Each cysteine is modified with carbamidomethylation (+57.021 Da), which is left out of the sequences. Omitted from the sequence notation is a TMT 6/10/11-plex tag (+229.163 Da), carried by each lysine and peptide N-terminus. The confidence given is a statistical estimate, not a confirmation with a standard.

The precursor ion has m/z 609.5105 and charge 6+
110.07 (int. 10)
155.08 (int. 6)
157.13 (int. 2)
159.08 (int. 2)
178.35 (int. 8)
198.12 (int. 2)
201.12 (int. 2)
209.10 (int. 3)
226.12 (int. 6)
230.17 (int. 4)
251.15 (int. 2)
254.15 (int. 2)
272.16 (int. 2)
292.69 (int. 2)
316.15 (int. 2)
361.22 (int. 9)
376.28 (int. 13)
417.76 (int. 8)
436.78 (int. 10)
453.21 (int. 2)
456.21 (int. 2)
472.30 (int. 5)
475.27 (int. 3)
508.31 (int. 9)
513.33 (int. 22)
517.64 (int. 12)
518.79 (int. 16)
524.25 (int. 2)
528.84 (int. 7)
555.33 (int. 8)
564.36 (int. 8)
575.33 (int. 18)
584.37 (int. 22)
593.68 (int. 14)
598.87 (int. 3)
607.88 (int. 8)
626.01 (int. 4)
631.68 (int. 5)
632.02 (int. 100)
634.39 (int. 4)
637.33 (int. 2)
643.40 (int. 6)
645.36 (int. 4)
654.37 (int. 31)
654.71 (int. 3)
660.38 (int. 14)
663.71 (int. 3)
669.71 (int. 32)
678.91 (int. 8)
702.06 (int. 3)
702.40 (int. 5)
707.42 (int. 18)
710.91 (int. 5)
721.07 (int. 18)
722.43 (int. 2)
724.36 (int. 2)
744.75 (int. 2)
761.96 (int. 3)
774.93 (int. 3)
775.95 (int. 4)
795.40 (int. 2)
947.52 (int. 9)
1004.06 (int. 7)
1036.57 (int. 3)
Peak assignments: 110.07 [imm H], 155.08 [int. PG], 159.08 [int. AS], 201.12 [int. LS], 209.10 [int. HA], 226.12 [int. PGA], 230.17 [intact tag], 251.15 [int. HL], 254.15 [int. LAS-H2O], 272.16 [int. LAS], 292.69 [y3++], 316.15 [int. LSD], 361.22 [y4++], 376.28 [y1], 417.76 [y5++], 436.78 [b4++], 453.21 [int. SDLH], 472.30 [b5++], 475.27 [y6++], 513.33 [y2], 517.64 [b12+++], 518.79 [y7++], 528.84 [b6++], 555.33 [b13+++], 564.36 [b7++], 575.33 [y8++], 584.37 [y3], 593.68 [b14+++], 598.87 [b8-H2O++], 607.88 [b8++], 632.02 [b15+++], 634.39 [b9-H2O++], 643.40 [b9++], 645.36 [y10-H2O++], 654.37 [y10++], 669.71 [b16+++], 678.91 [b10++], 702.06 [b17+++], 702.40 [y11-NH3++], 707.42 [b11++], 710.91 [y11++], 721.07 [b18+++], 744.75 [b19+++], 774.93 [y13++], 775.95 [b12++], 947.52 [b15++], 1004.06 [b16++], 1036.57 [y7]
Candidate: KVADALASAAGHLDDLPGALSALSDLHAHK
Match confidence: near certain, 99%
PTMs: only the fixed ones | Molecular formula: C153[13C]12H270N41[15N]3O48 | Monoisotopic mass: 3651.0353 Da | Mass error: -4.4 ppm | Share of listed intensity explained: 88% | Species: Mus musculus | Order not shown by the fragments: K1-D4, S21-A22

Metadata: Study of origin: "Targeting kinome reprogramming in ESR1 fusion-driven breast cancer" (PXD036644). Organisms in this study: Homo sapiens and Mus musculus. The sample: material: patient-derived xenograft tumor; clinical group: ER-positive breast cancer; fraction: 05. Proteins were digested with trypsin. Setup: LTQ Orbitrap, HCD.